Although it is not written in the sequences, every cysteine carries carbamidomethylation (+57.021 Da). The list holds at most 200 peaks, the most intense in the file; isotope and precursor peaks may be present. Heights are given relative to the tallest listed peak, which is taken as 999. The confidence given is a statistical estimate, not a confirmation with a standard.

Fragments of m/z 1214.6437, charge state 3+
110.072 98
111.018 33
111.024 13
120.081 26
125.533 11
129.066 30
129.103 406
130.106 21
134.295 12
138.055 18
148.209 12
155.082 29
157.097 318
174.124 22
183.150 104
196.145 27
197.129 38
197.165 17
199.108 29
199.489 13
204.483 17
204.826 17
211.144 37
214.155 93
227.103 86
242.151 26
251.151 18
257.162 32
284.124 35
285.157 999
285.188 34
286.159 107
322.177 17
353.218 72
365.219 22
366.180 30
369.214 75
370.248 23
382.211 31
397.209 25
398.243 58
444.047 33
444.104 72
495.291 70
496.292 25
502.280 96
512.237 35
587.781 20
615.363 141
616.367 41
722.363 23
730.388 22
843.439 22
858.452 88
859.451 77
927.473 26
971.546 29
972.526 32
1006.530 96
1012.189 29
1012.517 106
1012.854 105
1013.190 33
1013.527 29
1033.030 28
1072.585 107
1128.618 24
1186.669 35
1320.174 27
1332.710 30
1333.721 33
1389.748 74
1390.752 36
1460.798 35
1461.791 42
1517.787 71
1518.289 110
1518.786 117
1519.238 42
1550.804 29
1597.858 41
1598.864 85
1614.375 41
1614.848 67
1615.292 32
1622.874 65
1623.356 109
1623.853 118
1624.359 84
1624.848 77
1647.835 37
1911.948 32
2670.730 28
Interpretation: GVQIPLPEGINFVHEVVTN(+0.98)HAGFLTIGADLHFAK - 75%; GVQIPLPEGIN(+0.98)FVHEVVTNHAGFLTIGADLHFAK - 25%
The fragments leave the site open.
From protein: Phospholipid transfer protein (PLTP, P55058)
Location: 433-466
Explained peaks (first sequence):
b3 285.157
a2 129.103
b2 157.097
y5 615.363
y28^2 M+2 1518.786
y28^2 M+1 1518.289
y10 1072.585
b3 M+1 286.159
internal IP-28 183.150
imm(H) 110.072
y4 502.280
y19^2 1006.530
internal QI-28 214.155
y8 858.452
internal PE 227.103
y8 M+1 859.451
y13 1389.748
y28^2 1517.787
b5 495.291
y30^2 1622.874
b4 398.243
y14 M+1 1461.791
y15 1597.858
y5 M+1 616.367
internal IP 211.144
y13 M+1 1390.752
internal PEG 284.124
y14 1460.798
a3 257.162
internal VHE 366.180
internal AG 129.066
internal PE-28 199.108
y9 971.546
internal QI 242.151
imm(F) 120.081
b5 M+1 496.292
internal LPEG 397.209
a4 370.248
y3 365.219
y6 730.388
a2 M+1 130.106
internal LH 251.151

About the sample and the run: Species: Homo sapiens. Digestion was done with trypsin. The technique used to fragment the peptides was HCD.